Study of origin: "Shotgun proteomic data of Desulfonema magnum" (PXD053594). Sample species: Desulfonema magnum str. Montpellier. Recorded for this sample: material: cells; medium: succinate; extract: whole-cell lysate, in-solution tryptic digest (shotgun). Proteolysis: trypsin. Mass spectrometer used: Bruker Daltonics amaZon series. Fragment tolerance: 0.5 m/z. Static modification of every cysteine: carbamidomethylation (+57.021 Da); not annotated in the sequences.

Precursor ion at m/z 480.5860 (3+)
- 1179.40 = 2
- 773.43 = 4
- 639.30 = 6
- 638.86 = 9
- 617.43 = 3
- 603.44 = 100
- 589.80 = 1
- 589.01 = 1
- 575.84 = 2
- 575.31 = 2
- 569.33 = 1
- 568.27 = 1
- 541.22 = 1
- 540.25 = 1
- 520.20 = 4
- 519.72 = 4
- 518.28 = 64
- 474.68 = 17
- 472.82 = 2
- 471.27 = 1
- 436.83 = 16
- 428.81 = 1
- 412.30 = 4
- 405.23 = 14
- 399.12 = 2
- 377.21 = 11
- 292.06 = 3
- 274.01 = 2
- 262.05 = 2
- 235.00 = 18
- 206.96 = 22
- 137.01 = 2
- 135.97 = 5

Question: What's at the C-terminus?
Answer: Arginine, R.

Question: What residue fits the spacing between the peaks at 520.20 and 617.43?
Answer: Observed difference: 97.23. Matching residue: proline (P). Residue mass: 97.05.

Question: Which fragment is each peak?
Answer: 262.05 y2, 520.20 y4, 617.43 y5, 773.43 y6, 436.83 y7++, 518.28 y8++, 603.44 y10++, 638.86 y11++, 235.00 b2, 292.06 b3, 405.23 b4, 568.27 b5, 412.30 b7++, 206.96 a2, 377.21 a4, 474.68 precursor-H2O+++

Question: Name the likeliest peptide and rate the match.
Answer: YAGIYVRPEESR
Estimated confidence: 99%
Lower-ranked matches: none